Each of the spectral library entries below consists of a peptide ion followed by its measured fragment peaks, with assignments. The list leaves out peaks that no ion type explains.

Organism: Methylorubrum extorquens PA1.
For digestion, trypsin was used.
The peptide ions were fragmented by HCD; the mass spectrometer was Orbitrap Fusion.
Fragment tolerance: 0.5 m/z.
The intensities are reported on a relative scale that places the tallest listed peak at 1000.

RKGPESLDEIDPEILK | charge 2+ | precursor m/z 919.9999
260.33 = 100 y2
568.54 = 156 b5
599.47 = 885 y5
600.34 = 233 y5+i
621.12 = 153 b11^2
697.53 = 85 y6-NH3
701.19 = 87 y12^2
883.64 = 157 b8
911.14 = 138 prec-H2O^2
956.77 = 108 y8
1240.72 = 1000 b11
1241.70 = 214 b11+i
1466.87 = 168 b13
Estimated confidence: very high, 99%

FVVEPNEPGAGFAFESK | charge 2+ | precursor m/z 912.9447
219.18 = 796 a2
234.28 = 189 y2
247.07 = 1000 b2
346.27 = 346 b3
363.00 = 161 y3
447.25 = 222 a4
475.44 = 234 b4
510.47 = 140 y4
581.59 = 187 y5
675.99 = 931 y13^2
815.45 = 194 b7
894.47 = 149 b8-H2O
1010.61 = 813 y10
1011.60 = 349 y10+i
1350.89 = 439 y13
1351.90 = 234 y13+i
Estimated confidence: very high, 99%

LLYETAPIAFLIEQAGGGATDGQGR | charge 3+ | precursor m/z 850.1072
120.10 = 218 imm(F)
136.12 = 130 imm(Y)
199.14 = 330 a2
215.18 = 89 y2-NH3
227.14 = 354 b2
232.25 = 267 y2
381.33 = 106 y8^2
390.31 = 113 b3
417.27 = 402 y4
418.36 = 61 y4+i
519.40 = 88 b4
532.51 = 265 y5
560.54 = 336 b10^2
602.51 = 94 y13^2 or b5-H2O
617.16 = 345 b11^2
633.52 = 432 y6
634.38 = 72 y6+i
673.52 = 262 b12^2 or b6-H2O
691.58 = 204 b6
692.47 = 79 b6+i
704.44 = 200 y7
761.53 = 291 y8
818.50 = 323 y9
819.56 = 109 y9+i
875.53 = 1000 y10
876.51 = 357 y10+i
946.56 = 272 y11
947.49 = 126 y11+i
972.57 = 181 b9
973.50 = 89 b9+i
1006.68 = 77 y21-H2O^2
1074.64 = 112 y12
1101.83 = 85 b10-H2O
1102.77 = 62 b10-H2O+i
1119.78 = 172 b10
1120.78 = 80 b10+i
1203.72 = 112 y13
Estimated confidence: very high, 99%